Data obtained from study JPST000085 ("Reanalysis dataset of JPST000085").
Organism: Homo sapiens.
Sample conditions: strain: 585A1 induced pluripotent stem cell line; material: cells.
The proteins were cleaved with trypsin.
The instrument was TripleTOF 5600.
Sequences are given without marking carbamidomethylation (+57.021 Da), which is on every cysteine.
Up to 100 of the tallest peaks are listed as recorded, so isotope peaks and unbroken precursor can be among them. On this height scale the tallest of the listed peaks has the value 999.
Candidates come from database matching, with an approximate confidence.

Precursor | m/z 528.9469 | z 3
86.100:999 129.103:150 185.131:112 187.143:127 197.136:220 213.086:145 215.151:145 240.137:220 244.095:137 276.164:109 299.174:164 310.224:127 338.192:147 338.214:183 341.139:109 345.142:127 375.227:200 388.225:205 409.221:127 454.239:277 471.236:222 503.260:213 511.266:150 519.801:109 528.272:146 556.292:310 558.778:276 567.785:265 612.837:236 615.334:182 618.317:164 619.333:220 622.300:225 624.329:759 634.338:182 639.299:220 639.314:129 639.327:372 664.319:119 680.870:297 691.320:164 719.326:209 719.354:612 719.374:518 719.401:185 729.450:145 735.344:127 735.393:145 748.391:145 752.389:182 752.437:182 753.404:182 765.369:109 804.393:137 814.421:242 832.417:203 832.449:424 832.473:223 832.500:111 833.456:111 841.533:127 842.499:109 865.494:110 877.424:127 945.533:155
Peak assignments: 375.227 (y(3)), 618.317 (y(5)), 719.354 (y(6)), 832.449 (y(7)), 945.533 (y(8)), 185.131 (b(2)), 299.174 (b(3)), 639.314 (b(6)), 752.389 (b(7)), 865.494 (b(8)), 129.103 (y(1)-18), 634.338 (y(11)-18^2+), 622.300 (b(6)-17), 86.100 (Imm-L/I), 833.456 (y(7) 13C)
Putative IDs:
1. IANPDQLLTQDVEK picked at isotope +1	good
2. [Gln->pyro-Glu]-QIILEKEETEELK	speculative
Matched intensity: 28%
Bond coverage: 7 of 13
Precursor neutral mass: 1583.819 Da (M+1 peak)
Order not fixed by the main ion series: I1-A2, P4-Q6, Q10-D11, V12-K14